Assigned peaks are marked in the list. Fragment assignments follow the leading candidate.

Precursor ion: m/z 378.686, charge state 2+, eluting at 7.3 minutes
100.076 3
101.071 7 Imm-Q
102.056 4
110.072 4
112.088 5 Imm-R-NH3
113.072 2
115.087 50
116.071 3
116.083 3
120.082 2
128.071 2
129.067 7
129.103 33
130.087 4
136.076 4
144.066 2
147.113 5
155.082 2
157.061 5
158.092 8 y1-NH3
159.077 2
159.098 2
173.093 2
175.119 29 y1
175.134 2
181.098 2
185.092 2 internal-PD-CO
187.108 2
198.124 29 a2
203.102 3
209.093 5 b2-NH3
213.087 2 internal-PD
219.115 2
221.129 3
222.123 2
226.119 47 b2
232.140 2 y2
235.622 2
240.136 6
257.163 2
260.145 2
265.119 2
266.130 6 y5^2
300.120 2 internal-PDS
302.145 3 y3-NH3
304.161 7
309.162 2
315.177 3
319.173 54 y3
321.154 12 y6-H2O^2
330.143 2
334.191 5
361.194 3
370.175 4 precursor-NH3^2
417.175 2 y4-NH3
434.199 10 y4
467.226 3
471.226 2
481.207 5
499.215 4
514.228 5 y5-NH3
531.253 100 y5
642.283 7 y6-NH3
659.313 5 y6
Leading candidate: PQPDSGR (confidence 99%)
Elemental formula: C30H49N11O12 | Theoretical neutral mass: 755.3562 Da | Explained intensity: 62% | Bonds covered: 6 of 6 | Source protein: Heterogeneous nuclear ribonucleoprotein A3 (HNRNPA3, P51991) | Position in protein: 10-16 | Species: Homo sapiens | Observed mass: 755.357 Da | Order taken from the database: none

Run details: Species: Homo sapiens. Sample details: strain: HCT116 (prey membrane proteins); material: streptavidin pull-down eluate; genotype: radD deletion F. nucleatum bait; treatment: bait: biotinylated F. nucleatum membrane proteins. Protease used: trypsin. Instrument = Q Exactive HF; fragmentation = HCD.